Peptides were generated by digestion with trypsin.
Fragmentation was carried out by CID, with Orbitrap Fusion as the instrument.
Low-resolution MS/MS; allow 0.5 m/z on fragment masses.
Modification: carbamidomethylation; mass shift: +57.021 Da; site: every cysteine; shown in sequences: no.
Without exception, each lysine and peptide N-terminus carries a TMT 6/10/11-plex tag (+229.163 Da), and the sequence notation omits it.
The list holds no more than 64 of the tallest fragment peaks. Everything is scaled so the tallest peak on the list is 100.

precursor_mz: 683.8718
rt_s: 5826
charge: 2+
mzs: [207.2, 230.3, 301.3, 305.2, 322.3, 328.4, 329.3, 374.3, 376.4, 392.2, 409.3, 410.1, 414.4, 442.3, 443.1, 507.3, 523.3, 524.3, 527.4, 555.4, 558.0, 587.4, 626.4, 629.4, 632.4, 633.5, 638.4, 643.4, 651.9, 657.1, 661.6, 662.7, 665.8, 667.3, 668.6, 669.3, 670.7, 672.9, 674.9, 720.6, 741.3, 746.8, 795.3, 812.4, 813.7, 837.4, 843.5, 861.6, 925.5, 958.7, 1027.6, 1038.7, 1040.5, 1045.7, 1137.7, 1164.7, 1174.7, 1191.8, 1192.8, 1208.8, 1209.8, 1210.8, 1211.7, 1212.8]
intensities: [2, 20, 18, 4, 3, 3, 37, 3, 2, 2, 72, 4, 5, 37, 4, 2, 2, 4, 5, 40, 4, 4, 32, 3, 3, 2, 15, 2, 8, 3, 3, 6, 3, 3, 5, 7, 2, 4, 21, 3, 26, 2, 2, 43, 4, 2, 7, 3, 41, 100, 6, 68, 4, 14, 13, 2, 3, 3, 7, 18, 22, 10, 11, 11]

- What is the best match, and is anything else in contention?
  #1 VLIAGCDSFR (near certain)

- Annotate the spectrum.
  301.3: a1, 305.2: y2-17, 322.3: y2, 329.3: b1, 392.2: y3-17, 409.3: y3, 410.1: y3 iso1, 414.4: a2, 442.3: b2, 507.3: y4-17, 524.3: y4, 527.4: a3, 555.4: b3, 626.4: b4, 667.3: y5-17, 674.9: precursor-18^2, 741.3: y6, 812.4: y7, 843.5: b6, 925.5: y8, 958.7: b7, 1027.6: b8-18, 1038.7: y9, 1045.7: b8, 1164.7: a9, 1174.7: b9-18, 1192.8: b9

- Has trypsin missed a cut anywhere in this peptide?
  No, none.

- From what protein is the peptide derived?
  Signal recognition particle receptor subunit alpha (PAPYR_1532, A0ABQ8UU29), residues 576 to 585.

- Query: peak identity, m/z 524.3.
  The signal at m/z 524.3 is annotated y4: the last 4 residues (DSFR), charge 1+.